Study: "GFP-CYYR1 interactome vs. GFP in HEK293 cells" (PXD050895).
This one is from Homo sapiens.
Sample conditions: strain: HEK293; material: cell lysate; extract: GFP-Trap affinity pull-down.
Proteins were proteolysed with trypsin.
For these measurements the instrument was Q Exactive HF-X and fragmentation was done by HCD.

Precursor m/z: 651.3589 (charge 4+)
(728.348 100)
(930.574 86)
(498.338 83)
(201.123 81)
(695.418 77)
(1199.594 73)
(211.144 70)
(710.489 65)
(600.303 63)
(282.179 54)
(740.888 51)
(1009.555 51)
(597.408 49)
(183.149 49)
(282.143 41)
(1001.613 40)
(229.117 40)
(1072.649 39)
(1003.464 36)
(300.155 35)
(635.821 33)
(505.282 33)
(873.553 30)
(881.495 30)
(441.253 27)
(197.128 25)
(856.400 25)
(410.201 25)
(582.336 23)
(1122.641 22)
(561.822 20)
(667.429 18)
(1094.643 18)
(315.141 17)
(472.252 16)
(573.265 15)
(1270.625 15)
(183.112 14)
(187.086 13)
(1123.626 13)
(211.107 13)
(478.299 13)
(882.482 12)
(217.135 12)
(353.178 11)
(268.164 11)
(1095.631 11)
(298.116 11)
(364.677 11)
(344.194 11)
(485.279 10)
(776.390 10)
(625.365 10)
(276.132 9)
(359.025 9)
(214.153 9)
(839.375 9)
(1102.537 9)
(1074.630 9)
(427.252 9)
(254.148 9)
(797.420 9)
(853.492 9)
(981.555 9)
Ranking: {"ASRPGLLWQLPLAPVFQPTSHMR": "very high, 99%"}
Modifications: none
Molecular formula: C120H188N34O29S
Theoretical neutral mass: 2601.4002 Da
Mass error: +2.4 ppm
Explained intensity: 47%
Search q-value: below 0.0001
Protein's organism: Homo sapiens
What each peak is:
* 211.107 = y5+++
* 268.164 = int. PGL
* 282.179 = int. PLA
* 344.194 = int. PVF
* 364.677 = y6++
* 441.253 = b8++
* 472.252 = int. PVFQ
* 478.299 = int. PLAPV
* 505.282 = b9++
* 561.822 = b10++
* 582.336 = b6
* 600.303 = y10++
* 625.365 = int. PLAPVF
* 635.821 = y11++
* 695.418 = b7
* 728.348 = y6
* 740.888 = y13++
* 797.420 = y14++
* 839.375 = y7-NH3
* 856.400 = y7
* 881.495 = b8
* 981.555 = a9
* 1003.464 = y8
* 1009.555 = b9
* 1094.643 = a10
* 1102.537 = y9
* 1122.641 = b10
* 1199.594 = y10
* 1270.625 = y11
Likely also present: EVAAGYLVPLLR (2+, m/z 650.89): b2 229.117, b3 300.155, y4 498.338, y5 597.408, y6 710.489, y7 873.553, y8 930.574, y9 1001.613, y10 1072.649